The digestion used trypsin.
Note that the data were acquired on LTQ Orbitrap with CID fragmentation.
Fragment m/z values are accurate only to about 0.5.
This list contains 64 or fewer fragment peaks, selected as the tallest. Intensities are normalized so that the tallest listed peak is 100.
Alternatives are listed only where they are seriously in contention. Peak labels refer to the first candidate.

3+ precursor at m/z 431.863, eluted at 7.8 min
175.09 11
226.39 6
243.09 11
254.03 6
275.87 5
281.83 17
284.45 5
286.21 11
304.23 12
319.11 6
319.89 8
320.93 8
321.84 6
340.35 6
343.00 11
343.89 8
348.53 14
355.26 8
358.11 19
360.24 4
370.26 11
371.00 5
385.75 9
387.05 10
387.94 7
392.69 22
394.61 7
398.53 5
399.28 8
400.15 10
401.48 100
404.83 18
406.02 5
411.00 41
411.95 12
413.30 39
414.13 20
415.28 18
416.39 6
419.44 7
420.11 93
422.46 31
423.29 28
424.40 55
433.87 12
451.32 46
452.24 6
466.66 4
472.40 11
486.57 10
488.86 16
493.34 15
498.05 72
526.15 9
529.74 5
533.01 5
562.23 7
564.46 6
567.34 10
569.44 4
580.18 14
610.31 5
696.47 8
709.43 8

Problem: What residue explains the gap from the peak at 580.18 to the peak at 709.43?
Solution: The separation is 129.25, consistent with glutamate (E) at residue mass 129.04.

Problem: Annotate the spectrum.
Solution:
- y1 +R, 175.09
- y2 +E, 304.23
- y3 +M(+15.99), 451.32
- y4 +E, 580.18
- y5 +E, 709.43
- y5^2, 355.26
- y7^2 +ER, 498.05
- b7^2, 422.46
- y2-H2O, 286.21
- y4-H2O, 562.23
- b7-H2O^2, 413.30
- y3 isotope, 452.24

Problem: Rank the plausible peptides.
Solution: EGIEREEM(+15.99)ER [high]

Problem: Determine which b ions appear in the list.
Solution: b7.

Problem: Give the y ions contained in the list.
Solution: y1, y2, y3, y4, y5 and y7.

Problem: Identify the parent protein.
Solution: Probable nitronate monooxygenase (CPZ25_001340, A0A4V1GLJ5), residues 243 to 252.